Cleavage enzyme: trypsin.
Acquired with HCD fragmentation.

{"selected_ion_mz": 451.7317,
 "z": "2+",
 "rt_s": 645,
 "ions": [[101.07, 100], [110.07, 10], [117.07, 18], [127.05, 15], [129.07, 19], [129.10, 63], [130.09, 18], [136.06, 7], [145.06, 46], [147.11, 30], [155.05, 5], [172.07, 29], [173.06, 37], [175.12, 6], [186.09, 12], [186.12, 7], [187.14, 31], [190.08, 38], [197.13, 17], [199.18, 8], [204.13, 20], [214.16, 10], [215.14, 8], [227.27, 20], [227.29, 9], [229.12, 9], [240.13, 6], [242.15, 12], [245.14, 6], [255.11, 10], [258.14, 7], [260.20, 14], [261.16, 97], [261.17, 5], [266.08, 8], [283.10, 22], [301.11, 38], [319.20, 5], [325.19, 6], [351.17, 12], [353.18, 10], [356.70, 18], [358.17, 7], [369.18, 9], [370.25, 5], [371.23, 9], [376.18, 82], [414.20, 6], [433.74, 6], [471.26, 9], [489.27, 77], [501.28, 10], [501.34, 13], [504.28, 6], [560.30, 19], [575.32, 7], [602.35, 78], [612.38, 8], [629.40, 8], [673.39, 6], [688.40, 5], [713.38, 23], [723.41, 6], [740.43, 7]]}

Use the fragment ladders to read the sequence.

The precursor at m/z 451.7317, charge 2+, has a neutral mass of 901.449 Da.

y ladder, read from the C-terminal end, beginning with water plus a proton (19.018):
y1 147.11: +128.09 = K
y2 204.13: +57.02 = G
y3 261.16: +57.03 = G
y4 376.18: +115.02 = D
y5 489.27: +113.09 = L/I
y6 602.35: +113.08 = L/I
Interval from the last y ion to the full peptide (MH+): 300.11 = a gap (could be H + Y, or N + W, in either order)

b series read N-terminus first; origin at a proton (1.007):
b2 173.06: +172.05 = a gap (could be D + G, in either order)
b3 301.11: +128.05 = Q
b4 414.20: +113.09 = L/I

What the steps support is [gap 172.05]QLLDGGK; they leave the rest open. Each L may be isoleucine.

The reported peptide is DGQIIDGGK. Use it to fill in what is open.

172.05 Da is DG, whose residues add up to 172.048.
Calculated mass 901.451 Da; observed 901.449 Da.

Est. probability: 99%
Fragment annotation: imm(Q) (101.07), y1-H2O (129.10), y1-NH3 (130.09), a2 (145.06), y1 (147.11), b2-H2O (155.05), b2 (173.06), GQ internal (186.09), y2-H2O (186.12), y2 (204.13), QI-CO internal (214.16), ID internal (229.12), QI internal (242.15), y5++ (245.14), y3 (261.16), b3-H2O (283.10), b3 (301.11), y7-H2O++ (356.70), y4-H2O (358.17), y4 (376.18), b4 (414.20), y5-H2O (471.26), y5 (489.27), y6 (602.35), y7-NH3 (713.38)